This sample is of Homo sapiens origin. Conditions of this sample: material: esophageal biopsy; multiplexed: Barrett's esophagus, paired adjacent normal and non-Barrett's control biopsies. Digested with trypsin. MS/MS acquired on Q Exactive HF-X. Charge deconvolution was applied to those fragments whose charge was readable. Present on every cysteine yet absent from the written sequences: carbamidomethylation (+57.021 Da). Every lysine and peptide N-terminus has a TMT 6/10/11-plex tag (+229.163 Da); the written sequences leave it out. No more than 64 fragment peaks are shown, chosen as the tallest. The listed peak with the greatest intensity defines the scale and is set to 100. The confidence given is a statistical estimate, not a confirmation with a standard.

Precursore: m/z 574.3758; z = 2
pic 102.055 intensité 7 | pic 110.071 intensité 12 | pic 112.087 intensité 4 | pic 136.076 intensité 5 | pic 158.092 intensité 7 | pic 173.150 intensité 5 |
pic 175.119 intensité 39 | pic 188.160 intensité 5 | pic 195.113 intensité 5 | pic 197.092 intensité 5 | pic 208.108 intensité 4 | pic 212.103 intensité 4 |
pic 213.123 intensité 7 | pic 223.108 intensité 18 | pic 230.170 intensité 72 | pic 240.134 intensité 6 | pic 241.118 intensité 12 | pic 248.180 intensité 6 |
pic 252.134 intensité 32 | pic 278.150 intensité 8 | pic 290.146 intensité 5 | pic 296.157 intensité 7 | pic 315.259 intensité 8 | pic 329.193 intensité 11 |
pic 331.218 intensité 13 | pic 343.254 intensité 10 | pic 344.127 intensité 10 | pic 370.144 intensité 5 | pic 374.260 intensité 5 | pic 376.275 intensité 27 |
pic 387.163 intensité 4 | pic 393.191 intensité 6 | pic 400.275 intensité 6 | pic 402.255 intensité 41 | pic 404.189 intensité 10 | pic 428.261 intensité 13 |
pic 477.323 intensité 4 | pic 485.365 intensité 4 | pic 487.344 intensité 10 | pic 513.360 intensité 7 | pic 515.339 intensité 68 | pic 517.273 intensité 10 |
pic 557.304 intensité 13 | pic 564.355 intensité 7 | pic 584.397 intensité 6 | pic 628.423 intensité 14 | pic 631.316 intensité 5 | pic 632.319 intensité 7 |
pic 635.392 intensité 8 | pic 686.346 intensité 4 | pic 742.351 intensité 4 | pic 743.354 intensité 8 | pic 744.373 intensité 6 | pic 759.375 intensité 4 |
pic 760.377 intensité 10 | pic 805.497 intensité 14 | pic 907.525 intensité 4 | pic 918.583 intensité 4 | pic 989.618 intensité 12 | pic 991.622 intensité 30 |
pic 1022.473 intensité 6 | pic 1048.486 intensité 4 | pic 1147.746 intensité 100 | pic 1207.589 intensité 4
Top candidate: LGLASTK, probability 90%
Modified residues: only the fixed ones; Calculated monoisotopic mass: 1146.7378 Da; Intensity explained: 33%; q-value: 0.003; Neutral mass: 1146.737 Da
Interpreted peaks: precursor+ 1147.746 | intact tag 230.170 | y1+ 376.275 | y6+ 805.497 | b1+ 343.254 | a1+ 315.259 | y4+ 635.392 | b3+ 513.360 | y3+ 564.355 | b2+ 400.275 | b4+ 584.397 | a3+ 485.365 | y2+ 477.323